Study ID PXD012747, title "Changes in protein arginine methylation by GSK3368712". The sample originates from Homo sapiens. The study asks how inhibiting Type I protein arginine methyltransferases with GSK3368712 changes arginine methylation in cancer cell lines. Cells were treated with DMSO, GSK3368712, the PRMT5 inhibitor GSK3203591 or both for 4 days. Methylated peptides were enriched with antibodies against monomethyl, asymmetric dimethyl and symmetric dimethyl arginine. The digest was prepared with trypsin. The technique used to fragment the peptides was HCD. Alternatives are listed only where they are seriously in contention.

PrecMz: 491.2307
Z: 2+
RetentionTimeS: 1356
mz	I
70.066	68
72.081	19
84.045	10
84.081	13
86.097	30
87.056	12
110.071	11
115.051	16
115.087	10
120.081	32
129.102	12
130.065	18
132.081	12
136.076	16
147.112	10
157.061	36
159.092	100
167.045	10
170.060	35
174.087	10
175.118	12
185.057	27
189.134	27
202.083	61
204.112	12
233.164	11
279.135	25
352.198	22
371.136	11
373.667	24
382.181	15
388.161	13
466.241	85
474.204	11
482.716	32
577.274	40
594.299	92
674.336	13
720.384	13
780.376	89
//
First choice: SNWQNYR(me), probability 99%
Error: +0.4 ppm | Bonds covered: 5 of 6 | From protein: Thyroid hormone receptor-associated protein 3 (THRAP3, Q9Y2W1) | Organism: Homo sapiens | Neutral mass: 980.447 Da | Order not fixed by the main ion series: S1-N2
Annotated peaks:
| m/z | ion |
|---|---|
| 159.092 | imm W |
| 594.299 | y_4 |
| 780.376 | y_5 |
| 466.241 | y_3 |
| 202.083 | b_2 |
| 577.274 | y_4-NH3 |
| 482.716 | p-NH3++ |
| 185.057 | b_2-NH3 |
| 189.134 | y_1 |
| 352.198 | y_2 |
| 136.076 | imm Y |
| 382.181 | y_5-NH3++ |
| 388.161 | b_3 |
| 87.056 | imm N |
| 371.136 | b_3-NH3 |
| 84.045 | imm Q-NH3 |
| 174.087 | a_2 |